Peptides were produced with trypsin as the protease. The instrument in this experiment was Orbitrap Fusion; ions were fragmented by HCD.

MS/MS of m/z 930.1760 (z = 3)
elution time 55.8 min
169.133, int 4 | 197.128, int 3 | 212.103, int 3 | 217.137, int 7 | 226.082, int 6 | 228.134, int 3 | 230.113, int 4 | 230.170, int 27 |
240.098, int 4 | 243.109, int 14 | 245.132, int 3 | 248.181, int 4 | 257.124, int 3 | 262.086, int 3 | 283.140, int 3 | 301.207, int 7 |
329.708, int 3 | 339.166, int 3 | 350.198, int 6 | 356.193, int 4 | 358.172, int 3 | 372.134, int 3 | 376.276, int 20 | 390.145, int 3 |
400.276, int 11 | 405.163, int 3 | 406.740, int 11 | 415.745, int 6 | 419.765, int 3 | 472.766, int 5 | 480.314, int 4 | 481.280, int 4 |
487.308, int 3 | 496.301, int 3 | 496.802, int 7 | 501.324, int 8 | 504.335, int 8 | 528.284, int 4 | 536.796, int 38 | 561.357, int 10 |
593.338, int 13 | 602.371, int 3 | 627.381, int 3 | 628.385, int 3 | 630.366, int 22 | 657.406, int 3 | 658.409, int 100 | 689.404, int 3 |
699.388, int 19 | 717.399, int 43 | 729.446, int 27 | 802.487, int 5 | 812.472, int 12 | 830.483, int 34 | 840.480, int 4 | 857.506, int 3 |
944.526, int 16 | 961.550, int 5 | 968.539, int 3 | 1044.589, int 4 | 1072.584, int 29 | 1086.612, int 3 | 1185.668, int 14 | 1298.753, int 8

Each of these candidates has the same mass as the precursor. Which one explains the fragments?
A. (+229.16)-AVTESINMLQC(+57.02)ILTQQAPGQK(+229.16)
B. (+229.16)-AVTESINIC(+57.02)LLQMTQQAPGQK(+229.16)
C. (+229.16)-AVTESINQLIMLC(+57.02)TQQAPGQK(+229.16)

C, peptide (+229.16)-AVTESINQLIMLC(+57.02)TQQAPGQK(+229.16). b and y ions with a match: 15 for A, 15 for B and 18 for C.

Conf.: 99%
Peak annotations: 376.276 is y(1), 504.335 is y(2), 561.357 is y(3), 658.409 is y(4), 329.708 is y(4)²⁺, 729.446 is y(5), 857.506 is y(6), 1086.612 is y(8), 301.207 is b(1), 400.276 is b(2), 501.324 is b(3), 630.366 is b(4), 717.399 is b(5), 830.483 is b(6), 944.526 is b(7), 1072.584 is b(8), 1185.668 is b(9), 1298.753 is b(10), 487.308 is y(2)-NH3, 840.480 is y(6)-NH3, 968.539 is y(7)-NH3, 699.388 is b(5)-H2O, 812.472 is b(6)-H2O, 602.371 is a(4), 689.404 is a(5), 802.487 is a(6), 1044.589 is a(8), 212.103 is int. TQ-H2O, 217.137 is int. IM-CO, 228.134 is int. IN, 230.113 is int. TQ, 243.109 is int. NQ, 245.132 is int. IM, 257.124 is int. QQ, 262.086 is int. C(+57.02)T, 283.140 is int. PGQ, 356.193 is int. INQ, 358.172 is int. TQQ, 372.134 is int. C(+57.02)TQ-H2O, 390.145 is int. C(+57.02)TQ, 405.163 is int. MLC(+57.02), 230.170 is tag ion